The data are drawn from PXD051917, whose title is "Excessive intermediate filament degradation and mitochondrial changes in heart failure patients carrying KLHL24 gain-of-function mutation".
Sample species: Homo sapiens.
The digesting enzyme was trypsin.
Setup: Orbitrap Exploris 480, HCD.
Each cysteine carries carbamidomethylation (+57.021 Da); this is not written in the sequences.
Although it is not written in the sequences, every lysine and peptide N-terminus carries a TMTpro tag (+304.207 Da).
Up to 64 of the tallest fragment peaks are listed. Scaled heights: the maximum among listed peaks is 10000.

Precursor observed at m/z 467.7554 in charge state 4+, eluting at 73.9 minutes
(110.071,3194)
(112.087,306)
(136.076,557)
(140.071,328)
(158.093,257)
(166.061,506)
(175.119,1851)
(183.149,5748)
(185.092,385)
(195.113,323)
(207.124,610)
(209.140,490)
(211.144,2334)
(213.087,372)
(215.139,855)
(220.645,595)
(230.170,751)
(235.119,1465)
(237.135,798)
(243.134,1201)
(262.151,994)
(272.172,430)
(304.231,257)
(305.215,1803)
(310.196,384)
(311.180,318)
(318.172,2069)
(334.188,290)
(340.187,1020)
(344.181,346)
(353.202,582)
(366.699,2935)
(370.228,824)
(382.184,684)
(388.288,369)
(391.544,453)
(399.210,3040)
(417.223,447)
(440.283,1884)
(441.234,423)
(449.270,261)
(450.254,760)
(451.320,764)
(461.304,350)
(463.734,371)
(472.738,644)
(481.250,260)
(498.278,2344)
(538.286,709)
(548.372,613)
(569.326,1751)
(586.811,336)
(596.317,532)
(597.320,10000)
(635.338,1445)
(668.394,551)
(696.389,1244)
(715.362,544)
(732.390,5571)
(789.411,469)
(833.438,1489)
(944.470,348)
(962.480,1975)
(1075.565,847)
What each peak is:
y(1) 175.119
y(2) 262.151
y(3) 399.210
y(4) 498.278
y(5) 635.338
y(5)^2 318.172
y(6) 732.390
y(6)^2 366.699
y(7) 833.438
y(7)^2 417.223
y(8) 962.480
y(9) 1075.565
y(9)^2 538.286
y(10)^2 586.811
y(10)^3 391.544
b(2) 597.320
b(3) 696.389
y(1)-17 158.093
y(3)-17 382.184
y(4)-17 481.250
y(6)-17 715.362
y(8)-18 944.470
y(8)-18^2 472.738
a(1) 440.283
a(2) 569.326
a(3) 668.394
internal PL-28 183.149
internal PH-28 207.124
internal HV-28 209.140
internal PL 211.144
internal LE-28 215.139
internal PH 235.119
internal HV 237.135
internal LE 243.134
internal PHV 334.188
internal PLE 340.187
internal LET 344.181
internal PLET 441.234
imm H 110.071
imm R-17 112.087
imm Y 136.076
whole tag 305.215
Candidates:
- YEVPLETPHVHSR, probability 99%
Formula: C78[13C]7H131N21[15N]2O24; Theoretical neutral mass: 1866.9913 Da; Precursor mass error: +0.6 ppm; Matched intensity: 86%; Cleavages seen: 11 of 12; From protein: Lysosomal alpha-glucosidase (GAA, P10253); Order not shown by the fragments: Y1-E2